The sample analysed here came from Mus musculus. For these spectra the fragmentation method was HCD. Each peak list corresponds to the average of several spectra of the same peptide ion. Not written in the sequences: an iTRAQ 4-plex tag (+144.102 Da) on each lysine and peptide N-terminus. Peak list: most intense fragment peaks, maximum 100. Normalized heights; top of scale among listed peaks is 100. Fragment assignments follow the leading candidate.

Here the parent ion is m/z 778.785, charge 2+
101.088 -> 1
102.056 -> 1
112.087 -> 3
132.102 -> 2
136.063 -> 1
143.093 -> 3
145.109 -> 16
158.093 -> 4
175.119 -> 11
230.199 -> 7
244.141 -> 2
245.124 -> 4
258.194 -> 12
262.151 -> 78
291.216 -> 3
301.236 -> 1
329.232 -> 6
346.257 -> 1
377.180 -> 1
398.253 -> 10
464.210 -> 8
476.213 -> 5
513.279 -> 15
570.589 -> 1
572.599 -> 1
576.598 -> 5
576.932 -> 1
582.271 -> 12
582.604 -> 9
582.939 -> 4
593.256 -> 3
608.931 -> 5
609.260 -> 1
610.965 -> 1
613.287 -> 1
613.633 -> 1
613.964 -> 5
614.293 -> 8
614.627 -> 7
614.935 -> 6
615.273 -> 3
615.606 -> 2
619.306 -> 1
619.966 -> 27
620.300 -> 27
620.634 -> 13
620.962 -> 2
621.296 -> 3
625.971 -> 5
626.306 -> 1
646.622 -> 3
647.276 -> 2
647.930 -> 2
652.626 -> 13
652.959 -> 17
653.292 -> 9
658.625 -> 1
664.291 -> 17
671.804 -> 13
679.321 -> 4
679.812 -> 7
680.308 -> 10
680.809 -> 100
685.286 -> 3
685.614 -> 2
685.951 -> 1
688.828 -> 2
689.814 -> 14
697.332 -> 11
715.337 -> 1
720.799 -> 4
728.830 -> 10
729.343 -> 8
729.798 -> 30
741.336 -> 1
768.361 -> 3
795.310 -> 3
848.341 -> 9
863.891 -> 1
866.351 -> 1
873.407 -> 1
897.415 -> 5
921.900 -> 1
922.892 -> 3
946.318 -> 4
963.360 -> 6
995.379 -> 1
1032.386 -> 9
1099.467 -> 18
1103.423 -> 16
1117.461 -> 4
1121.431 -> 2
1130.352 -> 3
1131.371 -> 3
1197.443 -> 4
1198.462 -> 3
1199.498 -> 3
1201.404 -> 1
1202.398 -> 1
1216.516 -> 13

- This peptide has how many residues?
  The peptide is 12 residues long.

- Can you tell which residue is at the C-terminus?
  R (arginine).

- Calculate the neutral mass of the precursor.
  Using (m/z − 1.00728) × 2, the mass is 1555.555 Da.

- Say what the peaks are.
  175.119 -> y1 | 262.151 -> y2 | 377.180 -> y3 | 464.210 -> y4 | 593.256 -> y5 | 664.291 -> y6 | 946.318 -> y8 | 258.194 -> b1 | 329.232 -> b2 | 158.093 -> y1-NH3 | 244.141 -> y2-H2O | 245.124 -> y2-NH3 | 848.341 -> y8-H3PO4 | 963.360 -> y9-H3PO4 | 1201.404 -> y11-H3PO4 | 398.253 -> b3-H3PO4 | 513.279 -> b4-H3PO4 | 795.310 -> b6-H3PO4 | 866.351 -> b7-H3PO4 | 995.379 -> b8-H3PO4 | 1197.443 -> b10-H3PO4 | 230.199 -> a1 | 301.236 -> a2 | 729.798 -> precursor-H3PO4^2 | 102.056 -> imm(E) | 112.087 -> imm(R-NH3) | 145.109 -> tag ion | 1198.462 -> b10-H3PO4 13C | 1202.398 -> y11-H3PO4 13C

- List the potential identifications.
  LAS[+79.9663]DS[+79.9663]DAESDSR
Posterior probability: 0.99
Alternatives: none

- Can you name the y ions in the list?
  y1, y2, y3, y4, y5, y6 and y8.